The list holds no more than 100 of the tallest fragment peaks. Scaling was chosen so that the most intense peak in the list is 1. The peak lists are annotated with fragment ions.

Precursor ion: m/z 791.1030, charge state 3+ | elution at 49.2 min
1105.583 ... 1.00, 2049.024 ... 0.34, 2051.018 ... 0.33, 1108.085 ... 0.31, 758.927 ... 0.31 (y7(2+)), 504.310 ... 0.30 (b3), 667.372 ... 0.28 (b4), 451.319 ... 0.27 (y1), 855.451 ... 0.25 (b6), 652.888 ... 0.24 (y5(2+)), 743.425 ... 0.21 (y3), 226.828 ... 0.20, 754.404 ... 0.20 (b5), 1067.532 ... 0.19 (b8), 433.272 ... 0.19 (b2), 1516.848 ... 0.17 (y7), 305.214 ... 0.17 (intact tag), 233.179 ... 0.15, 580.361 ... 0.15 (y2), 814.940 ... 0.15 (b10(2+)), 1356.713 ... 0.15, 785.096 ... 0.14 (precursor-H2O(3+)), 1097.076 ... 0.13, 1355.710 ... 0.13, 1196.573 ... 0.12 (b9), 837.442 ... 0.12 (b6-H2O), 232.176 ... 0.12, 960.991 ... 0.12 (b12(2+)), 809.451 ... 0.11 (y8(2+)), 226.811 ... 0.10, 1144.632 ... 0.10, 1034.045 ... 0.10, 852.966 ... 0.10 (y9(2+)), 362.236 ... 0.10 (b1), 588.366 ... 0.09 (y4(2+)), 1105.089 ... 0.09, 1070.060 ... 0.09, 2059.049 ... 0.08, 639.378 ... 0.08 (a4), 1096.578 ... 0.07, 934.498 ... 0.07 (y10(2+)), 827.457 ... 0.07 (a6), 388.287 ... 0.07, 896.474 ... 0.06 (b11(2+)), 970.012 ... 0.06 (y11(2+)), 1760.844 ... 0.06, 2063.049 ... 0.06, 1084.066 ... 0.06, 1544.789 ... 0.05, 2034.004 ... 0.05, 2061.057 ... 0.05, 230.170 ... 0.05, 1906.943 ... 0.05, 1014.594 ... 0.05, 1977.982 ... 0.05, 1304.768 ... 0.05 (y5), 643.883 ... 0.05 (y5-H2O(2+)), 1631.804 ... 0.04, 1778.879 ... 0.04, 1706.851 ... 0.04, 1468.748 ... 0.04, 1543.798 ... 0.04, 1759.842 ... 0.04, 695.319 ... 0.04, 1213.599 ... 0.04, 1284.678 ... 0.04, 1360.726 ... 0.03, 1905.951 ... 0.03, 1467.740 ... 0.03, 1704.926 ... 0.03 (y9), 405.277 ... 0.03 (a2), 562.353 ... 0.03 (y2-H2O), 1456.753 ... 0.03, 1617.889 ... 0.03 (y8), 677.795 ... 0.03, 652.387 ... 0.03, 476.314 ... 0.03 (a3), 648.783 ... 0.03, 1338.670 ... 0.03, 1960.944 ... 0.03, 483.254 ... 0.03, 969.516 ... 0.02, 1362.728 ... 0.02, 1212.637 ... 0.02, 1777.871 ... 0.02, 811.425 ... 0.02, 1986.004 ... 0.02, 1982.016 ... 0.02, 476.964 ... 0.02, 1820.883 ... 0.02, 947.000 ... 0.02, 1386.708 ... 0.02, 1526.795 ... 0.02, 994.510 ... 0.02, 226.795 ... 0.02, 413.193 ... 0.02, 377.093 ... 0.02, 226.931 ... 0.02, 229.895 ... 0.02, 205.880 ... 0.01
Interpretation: (+304.21)-GAAYSTPDEK(+304.21)YEK(+304.21) (confidence 99%)
Mods: a TMTpro tag on the N-terminus, a TMTpro tag on K10 and a TMTpro tag on K13; Chemical formula: C88[13C]21H170N18[15N]6O33; Explained intensity: 47%; Bonds covered: 11 of 12; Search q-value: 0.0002; Precursor neutral mass: 2370.287 Da

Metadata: Proteins were cut into peptides with trypsin. The peptides were measured on Orbitrap Fusion Lumos.